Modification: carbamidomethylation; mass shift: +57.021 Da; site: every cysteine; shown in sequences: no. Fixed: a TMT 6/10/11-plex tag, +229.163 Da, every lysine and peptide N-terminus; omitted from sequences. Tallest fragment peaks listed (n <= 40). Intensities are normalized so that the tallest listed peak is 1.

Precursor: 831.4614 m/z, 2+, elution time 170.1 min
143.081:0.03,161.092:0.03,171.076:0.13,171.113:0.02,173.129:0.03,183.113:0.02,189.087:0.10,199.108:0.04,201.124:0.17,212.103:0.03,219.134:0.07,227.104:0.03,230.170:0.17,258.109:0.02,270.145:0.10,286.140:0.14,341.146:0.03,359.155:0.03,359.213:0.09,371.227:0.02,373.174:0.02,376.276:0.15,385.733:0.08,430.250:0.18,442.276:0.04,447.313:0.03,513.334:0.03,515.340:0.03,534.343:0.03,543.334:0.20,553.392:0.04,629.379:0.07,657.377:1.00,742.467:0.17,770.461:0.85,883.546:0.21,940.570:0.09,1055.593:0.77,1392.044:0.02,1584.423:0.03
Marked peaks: 219.134 y2 +TV | 359.213 b1 +E | 430.250 b2 +A | 543.334 b3 +L | 657.377 b4 +N | 770.461 b5 +I | 883.546 b6 +I | 940.570 b7 +G | 1055.593 b8 +D | 201.124 y2-H2O | 515.340 a3 | 629.379 a4 | 742.467 a5 | 161.092 int ST-CO | 171.076 int ST-H2O | 171.113 int IG | 189.087 int ST | 286.140 int IGD | 373.174 int GDIS | 230.170 intact tag
Candidates:
* EALNIIGDISTSTV (prob. 0.99)
Formula: C69[13C]4H125N16[15N]O26
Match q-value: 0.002
Species: Homo sapiens
Peptide ends: one end was not made by the enzyme
Order not fixed by the main ion series: I9-S12, T13-V14

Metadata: The specimen is from Homo sapiens. The proteins were cleaved with trypsin. Instrument: Q Exactive, HCD.